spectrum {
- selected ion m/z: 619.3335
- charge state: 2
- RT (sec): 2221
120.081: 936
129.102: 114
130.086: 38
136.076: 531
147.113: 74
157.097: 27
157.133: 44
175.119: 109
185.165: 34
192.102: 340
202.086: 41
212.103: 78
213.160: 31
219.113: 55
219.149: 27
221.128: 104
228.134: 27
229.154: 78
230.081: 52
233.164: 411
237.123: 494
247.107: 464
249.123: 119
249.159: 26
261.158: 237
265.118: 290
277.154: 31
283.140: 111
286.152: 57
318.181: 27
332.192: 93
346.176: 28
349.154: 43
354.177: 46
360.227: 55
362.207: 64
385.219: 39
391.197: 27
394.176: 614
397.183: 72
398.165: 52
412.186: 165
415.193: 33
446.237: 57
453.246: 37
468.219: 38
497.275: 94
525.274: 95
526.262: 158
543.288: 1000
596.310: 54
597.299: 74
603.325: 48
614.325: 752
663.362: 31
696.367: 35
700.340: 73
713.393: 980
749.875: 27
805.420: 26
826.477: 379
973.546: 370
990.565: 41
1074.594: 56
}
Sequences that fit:
1. YTFIVAPNANK	secure, 99%
Elemental formula: C58H88N14O16 | Matched intensity: 82% | Bond coverage: 10 of 10 | Neutral mass: 1236.652 Da | Stretches of unproven order: none
Peak assignments: 120.081 immonium F; 129.102 y1-H2O; 130.086 y1-NH3; 136.076 immonium Y; 147.113 y1; 185.165 int IV-CO; 212.103 int PN; 213.160 int IV; 221.128 int TF-CO; 237.123 a2; 247.107 b2-H2O; 249.123 int TF; 261.158 y2; 265.118 b2; 283.140 int APN; 332.192 y3; 354.177 int APNA; 360.227 int FIV; 362.207 int TFI; 394.176 b3-H2O; 397.183 int PNAN; 412.186 b3; 446.237 y4; 497.275 a4; 525.274 b4; 526.262 y5-NH3; 543.288 y5; 597.299 y6-NH3; 614.325 y6; 696.367 y7-NH3; 713.393 y7; 826.477 y8; 973.546 y9; 1074.594 y10

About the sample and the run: The sample was digested using trypsin. Instrument: Orbitrap Exploris 480, HCD.